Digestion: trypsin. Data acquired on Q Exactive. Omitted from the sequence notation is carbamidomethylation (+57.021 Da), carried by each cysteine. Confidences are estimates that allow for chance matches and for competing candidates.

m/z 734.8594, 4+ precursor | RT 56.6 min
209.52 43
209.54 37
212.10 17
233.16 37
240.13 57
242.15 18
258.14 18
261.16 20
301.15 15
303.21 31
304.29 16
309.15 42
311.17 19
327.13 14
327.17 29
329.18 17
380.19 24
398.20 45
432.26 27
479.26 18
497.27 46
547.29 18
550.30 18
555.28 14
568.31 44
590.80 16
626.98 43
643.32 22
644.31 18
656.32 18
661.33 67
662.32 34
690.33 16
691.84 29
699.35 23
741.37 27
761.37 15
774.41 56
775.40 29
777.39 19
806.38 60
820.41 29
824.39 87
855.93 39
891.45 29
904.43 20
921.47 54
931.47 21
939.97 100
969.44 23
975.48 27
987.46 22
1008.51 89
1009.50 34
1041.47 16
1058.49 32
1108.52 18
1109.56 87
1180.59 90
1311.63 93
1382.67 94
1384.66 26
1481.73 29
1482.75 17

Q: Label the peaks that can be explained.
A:
a2	233.16
internal-APA	240.13
internal-AVA	242.15
internal-EK	258.14
b2	261.16
internal-AASA	301.15
y2	303.21
internal-APAA	311.17
internal-PAAS	327.17
internal-ASAV	329.18
internal-PAASA	398.20
y3	432.26
internal-PAASAV	497.27
y4	547.29
y9++	555.28
y10++	590.80
y18+++	626.98
b7-H2O	643.32
b7-NH3	644.31
y11++	656.32
b7	661.33
y12++	691.84
y13++	741.37
y6	774.41
b8-H2O	806.38
y15++	820.41
b8	824.39
y16++	855.93
y17++	891.45
y7	921.47
y18-NH3++	931.47
y18++	939.97
b9-H2O	969.44
y19++	975.48
b9	987.46
y8	1008.51
b10-NH3	1041.47
b10	1058.49
y9	1109.56
y10	1180.59
y11	1311.63
y12	1382.67
b14	1384.66
y13	1481.73

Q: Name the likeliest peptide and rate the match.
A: FLGQGSAYYAPAASAVAMATSFLNDEKR - high

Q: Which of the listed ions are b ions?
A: b2, b7, b8, b9, b10 and b14.